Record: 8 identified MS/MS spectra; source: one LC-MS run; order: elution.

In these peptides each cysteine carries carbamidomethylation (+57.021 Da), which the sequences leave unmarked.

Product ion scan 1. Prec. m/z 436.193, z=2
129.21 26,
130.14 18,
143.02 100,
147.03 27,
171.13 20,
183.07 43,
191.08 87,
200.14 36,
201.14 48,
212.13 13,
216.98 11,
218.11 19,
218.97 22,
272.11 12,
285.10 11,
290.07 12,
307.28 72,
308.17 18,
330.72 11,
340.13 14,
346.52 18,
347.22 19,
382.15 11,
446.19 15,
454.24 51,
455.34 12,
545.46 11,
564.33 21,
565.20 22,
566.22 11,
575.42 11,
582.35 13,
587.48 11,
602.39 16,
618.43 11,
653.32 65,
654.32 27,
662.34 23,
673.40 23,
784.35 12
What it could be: {"SMAQFCK": "99%"}
PTMs: only the fixed ones
Bond coverage: 6 of 6
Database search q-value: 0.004
Peak identities: y_1 at 147.03, a_2 at 191.08, b_2-H2O at 201.14, b_2 at 218.97, b_3-H2O at 272.11, b_3 at 290.07, y_2 at 307.28, y_3 at 454.24, y_3 iso1 at 455.34, b_5 at 565.20, b_5 iso1 at 566.22, y_4 at 582.35, y_5 at 653.32, y_5 iso1 at 654.32, y_6 at 784.35

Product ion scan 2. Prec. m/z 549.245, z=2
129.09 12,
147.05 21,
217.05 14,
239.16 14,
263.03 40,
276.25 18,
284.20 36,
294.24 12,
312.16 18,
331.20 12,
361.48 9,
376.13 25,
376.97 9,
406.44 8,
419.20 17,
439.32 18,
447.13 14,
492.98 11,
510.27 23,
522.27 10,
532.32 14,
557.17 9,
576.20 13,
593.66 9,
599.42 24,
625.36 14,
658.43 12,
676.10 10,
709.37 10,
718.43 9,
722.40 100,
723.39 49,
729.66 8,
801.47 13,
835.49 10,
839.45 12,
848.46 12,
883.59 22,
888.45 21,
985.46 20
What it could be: {"M(ox)DLPDAYEK": "99%"}
PTMs: oxidation on M1
Bond coverage: 7 of 8
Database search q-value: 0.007
Peak identities: y_1-H2O at 129.09, y_1 at 147.05, b_2 at 263.03, y_2 at 276.25, b_3 at 376.13, b_3 iso1 at 376.97, y_3 at 439.32, y_4 at 510.27, y_5 at 625.36, y_6 at 722.40, y_6 iso1 at 723.39, y_7 at 835.49

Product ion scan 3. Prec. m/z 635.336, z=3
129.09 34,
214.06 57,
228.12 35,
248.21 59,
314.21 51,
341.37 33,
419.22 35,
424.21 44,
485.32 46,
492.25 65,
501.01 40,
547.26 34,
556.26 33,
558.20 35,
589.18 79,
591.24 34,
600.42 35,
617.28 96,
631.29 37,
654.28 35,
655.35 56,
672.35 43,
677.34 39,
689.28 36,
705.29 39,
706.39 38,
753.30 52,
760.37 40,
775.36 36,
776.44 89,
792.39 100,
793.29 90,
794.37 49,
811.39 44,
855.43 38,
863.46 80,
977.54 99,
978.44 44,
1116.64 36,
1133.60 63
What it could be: {"VNGSTVNVGVNASNVMITK": "99%"}
PTMs: none
Bond coverage: 10 of 18
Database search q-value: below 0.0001
Peak identities: y_1-H2O at 129.09, b_2 at 214.06, y_2 at 248.21, y_4 at 492.25, b_6 at 558.20, y_5 or b_13-H2O^2 at 591.24, b_13^2 at 600.42, y_12^2 at 617.28, b_7-H2O at 654.28, b_7 at 672.35, y_6 at 705.29, y_7 at 792.39, y_8 at 863.46, y_9 at 977.54, y_9 iso1 at 978.44, y_11 at 1133.60

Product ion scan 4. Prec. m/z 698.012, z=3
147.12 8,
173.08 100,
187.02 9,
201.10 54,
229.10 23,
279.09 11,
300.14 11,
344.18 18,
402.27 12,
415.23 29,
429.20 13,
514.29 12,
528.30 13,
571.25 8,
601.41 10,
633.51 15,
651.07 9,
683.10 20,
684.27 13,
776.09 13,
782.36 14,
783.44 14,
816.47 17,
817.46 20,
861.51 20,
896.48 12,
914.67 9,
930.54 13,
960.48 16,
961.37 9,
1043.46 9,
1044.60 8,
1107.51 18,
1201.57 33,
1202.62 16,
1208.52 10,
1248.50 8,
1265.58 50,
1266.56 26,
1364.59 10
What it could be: {"TVLDIDAVGTFNM(ox)CHAALK": "99%"}
PTMs: oxidation on M13
Bond coverage: 10 of 18
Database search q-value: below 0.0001
Peak identities: y_1 at 147.12, a_2 at 173.08, b_2 at 201.10, y_4 at 402.27, b_4 at 429.20, a_5 at 514.29, y_11^2 at 633.51, y_12^2 at 683.10, y_14^2 at 776.09, y_8 at 960.48, y_8 iso1 at 961.37, y_9 at 1107.51, y_10 at 1208.52, y_11 at 1265.58, y_11 iso1 at 1266.56, y_12 at 1364.59

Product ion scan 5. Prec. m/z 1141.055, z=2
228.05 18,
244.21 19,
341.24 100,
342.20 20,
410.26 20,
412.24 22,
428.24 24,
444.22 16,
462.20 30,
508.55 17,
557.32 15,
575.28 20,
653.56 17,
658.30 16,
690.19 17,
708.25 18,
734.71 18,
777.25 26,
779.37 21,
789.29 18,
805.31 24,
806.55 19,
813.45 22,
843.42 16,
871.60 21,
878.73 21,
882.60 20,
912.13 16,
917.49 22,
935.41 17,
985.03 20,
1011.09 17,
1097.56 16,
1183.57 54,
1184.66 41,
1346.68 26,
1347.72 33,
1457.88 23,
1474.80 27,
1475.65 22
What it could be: {"SGTFSIDVQYSDVNDLQAPPK": "99%"}
PTMs: none
Bond coverage: 10 of 20
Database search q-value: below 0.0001
Peak identities: b_3-H2O at 228.05, y_2 at 244.21, y_3 at 341.24, y_4 at 412.24, b_5-H2O at 462.20, b_6-H2O at 575.28, y_6 at 653.56, b_7-H2O at 690.19, b_7 at 708.25, a_8 at 779.37, b_8-H2O at 789.29, y_8 at 882.60, b_9-H2O at 917.49, b_9 at 935.41, y_20^2 at 1097.56, y_11 at 1183.57, y_11 iso1 at 1184.66, y_12 at 1346.68, y_13 at 1474.80, y_13 iso1 at 1475.65

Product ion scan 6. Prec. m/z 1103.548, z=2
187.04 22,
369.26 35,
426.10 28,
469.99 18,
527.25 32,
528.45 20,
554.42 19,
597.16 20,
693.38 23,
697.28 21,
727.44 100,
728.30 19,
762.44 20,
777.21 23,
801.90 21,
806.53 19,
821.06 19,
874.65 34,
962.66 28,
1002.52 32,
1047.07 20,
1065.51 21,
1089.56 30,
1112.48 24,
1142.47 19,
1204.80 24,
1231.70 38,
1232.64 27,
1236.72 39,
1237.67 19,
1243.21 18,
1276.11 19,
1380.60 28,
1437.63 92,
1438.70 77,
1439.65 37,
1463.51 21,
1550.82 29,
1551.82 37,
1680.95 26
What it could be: {"GAVGELEIGGSFSQFPSSSPPR": "90%"}
PTMs: none
Bond coverage: 10 of 21
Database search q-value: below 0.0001
Peak identities: y_3 at 369.26, b_6 at 527.25, y_7 at 727.44, y_7 iso1 at 728.30, y_8 at 874.65, y_9 at 1002.52, y_10 at 1089.56, b_13 at 1204.80, y_11 at 1236.72, y_11 iso1 at 1237.67, y_13 at 1380.60, y_14 at 1437.63, y_14 iso1 at 1438.70, y_15 at 1550.82

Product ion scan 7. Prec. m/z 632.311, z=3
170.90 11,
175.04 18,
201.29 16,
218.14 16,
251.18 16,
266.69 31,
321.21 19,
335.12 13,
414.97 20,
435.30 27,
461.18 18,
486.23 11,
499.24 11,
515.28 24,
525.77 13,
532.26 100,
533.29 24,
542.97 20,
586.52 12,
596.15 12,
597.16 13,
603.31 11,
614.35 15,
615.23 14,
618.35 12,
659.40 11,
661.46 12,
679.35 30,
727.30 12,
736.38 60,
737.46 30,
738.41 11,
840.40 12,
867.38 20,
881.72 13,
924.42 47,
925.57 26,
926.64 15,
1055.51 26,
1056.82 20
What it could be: {"AADLDIAGIMGMGFPPYR": "99%"}
PTMs: none
Bond coverage: 10 of 17
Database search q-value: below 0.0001
Peak identities: y_1 at 175.04, y_3^2 at 218.14, y_4^2 at 266.69, y_3 at 435.30, b_5 at 486.23, y_4 at 532.26, y_4 iso1 at 533.29, y_5 at 679.35, b_8 at 727.30, y_6 at 736.38, y_6 iso1 at 737.46, b_9 at 840.40, y_7 at 867.38, y_8 at 924.42, y_8 iso1 at 925.57, y_9 at 1055.51

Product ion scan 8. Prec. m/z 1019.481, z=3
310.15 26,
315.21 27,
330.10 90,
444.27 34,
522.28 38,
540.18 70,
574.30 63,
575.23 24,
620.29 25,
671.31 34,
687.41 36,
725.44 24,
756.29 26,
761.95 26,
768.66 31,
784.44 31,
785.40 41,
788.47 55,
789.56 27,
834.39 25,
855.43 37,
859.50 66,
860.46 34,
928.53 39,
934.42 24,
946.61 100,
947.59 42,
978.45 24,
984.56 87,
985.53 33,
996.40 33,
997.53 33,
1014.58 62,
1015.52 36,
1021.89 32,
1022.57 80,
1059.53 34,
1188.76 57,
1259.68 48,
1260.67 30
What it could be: {"FDQQTCSFPPDTEMLAELSATLLQEGK": "90%"}
PTMs: only the fixed ones
Bond coverage: 10 of 26
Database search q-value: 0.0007
Peak identities: y_3-H2O at 315.21, y_5 at 574.30, y_5 iso1 at 575.23, b_5 at 620.29, y_6 at 687.41, y_7 at 788.47, y_7 iso1 at 789.56, y_8 at 859.50, y_8 iso1 at 860.46, y_9 at 946.61, y_9 iso1 at 947.59, b_8-H2O at 996.40, y_19^2 at 1021.89, y_10 at 1059.53, y_11 at 1188.76, y_12 at 1259.68, y_12 iso1 at 1260.67

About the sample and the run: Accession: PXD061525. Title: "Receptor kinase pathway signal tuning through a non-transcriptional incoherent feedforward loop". This sample is of Arabidopsis thaliana origin. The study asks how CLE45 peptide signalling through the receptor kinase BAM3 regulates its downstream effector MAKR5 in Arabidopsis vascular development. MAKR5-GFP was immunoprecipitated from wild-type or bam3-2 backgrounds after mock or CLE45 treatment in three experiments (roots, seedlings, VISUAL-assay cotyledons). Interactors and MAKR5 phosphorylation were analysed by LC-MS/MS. The enzyme used for digestion was trypsin. MS/MS acquired on Orbitrap Fusion. Fragment m/z values are accurate only to about 0.5.